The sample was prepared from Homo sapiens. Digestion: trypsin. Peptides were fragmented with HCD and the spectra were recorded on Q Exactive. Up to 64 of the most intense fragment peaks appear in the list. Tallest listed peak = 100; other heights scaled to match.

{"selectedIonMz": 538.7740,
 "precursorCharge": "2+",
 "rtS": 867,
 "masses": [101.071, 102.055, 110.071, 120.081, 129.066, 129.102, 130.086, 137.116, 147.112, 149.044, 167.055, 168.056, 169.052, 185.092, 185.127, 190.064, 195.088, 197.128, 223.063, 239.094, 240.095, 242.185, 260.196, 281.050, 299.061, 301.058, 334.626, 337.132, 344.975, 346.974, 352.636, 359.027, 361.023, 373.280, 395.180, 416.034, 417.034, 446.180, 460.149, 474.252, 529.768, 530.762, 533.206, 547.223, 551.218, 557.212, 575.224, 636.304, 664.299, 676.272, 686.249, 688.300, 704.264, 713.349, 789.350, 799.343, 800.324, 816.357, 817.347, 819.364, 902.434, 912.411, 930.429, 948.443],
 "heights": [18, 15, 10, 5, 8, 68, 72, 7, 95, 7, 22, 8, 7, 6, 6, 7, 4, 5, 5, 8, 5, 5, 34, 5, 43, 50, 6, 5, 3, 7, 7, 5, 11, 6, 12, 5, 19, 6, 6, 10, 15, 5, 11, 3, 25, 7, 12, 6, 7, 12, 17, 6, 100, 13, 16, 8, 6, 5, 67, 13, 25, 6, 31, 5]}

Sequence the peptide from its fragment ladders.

The precursor at m/z 538.7740 with charge 2+ has a neutral mass of 1075.533 Da.

y ladder from the C-terminus, baseline water + proton = 19.018:
y1 147.112: +128.094 = K
y2 260.196: +113.084 = L/I
y3 373.280: +113.084 = L/I
Whole peptide (MH+) minus the last y ion: 703.26 = unidentified residues

b ladder as read from the N-terminus, with a proton (1.007) as the base:
b 446.180: +445.173 = unidentified residues
b 575.224: +129.044 = E
b 704.264: +129.040 = E
b 817.347: +113.083 = L/I
b 930.429: +113.082 = L/I
Gap between the last b ion and the whole peptide (MH+, less water): 128.10 = K

Result: <445.173>EELLK, incomplete where a mass is shown. L is written for L/I.

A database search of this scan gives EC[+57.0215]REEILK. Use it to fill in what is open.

445.173 Da is EC[+57.0215]R, whose residues add up to 445.174.
Its calculated mass is 1075.533 Da, and the precursor gives 1075.533.

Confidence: near certain
Peaks accounted for:
a1: 102.055
y1-H2O: 129.102
y1-NH3: 130.086
y1: 147.112
y2-H2O: 242.185
y2: 260.196
b5++: 352.636
y3: 373.280
b3: 446.180
y7++: 474.252
parent-H2O++: 529.768
b4-H2O: 557.212
b4: 575.224
a5: 676.272
b5-H2O: 686.249
b5: 704.264
a6: 789.350
b6-H2O: 799.343
b6-NH3: 800.324
b6: 817.347
a7: 902.434
b7: 930.429